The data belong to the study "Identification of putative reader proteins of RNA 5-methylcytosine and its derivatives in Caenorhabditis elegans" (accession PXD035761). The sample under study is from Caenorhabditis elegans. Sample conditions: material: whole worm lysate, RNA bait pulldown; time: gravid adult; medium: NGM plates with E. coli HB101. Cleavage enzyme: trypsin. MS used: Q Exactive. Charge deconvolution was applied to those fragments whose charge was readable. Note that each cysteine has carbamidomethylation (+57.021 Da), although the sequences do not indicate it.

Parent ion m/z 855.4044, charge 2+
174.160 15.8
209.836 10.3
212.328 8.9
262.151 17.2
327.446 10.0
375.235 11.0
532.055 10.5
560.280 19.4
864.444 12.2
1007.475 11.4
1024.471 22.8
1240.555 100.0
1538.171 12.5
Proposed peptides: {"GLGELSECSSTDVISR": "strong, 90%"}
Modifications: only the fixed ones
Formula: C68H116N20O29S
Calculated monoisotopic mass: 1708.7938 Da
Precursor mass error: +0.3 ppm
Explained intensity: 62%
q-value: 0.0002
From protein: Maestro heat-like repeat-containing protein family member 1 homolog (hpo-27, K8ERU3)
Location: 1511-1526
Neutral mass: 1708.794 Da
Residues the ladder does not order: G1-L5, S6-E7, S9-V13, S15-R16
Annotated peaks: y2+ = 262.151, y3+ = 375.235, y8+ = 864.444, y9+ = 1024.471, y11+ = 1240.555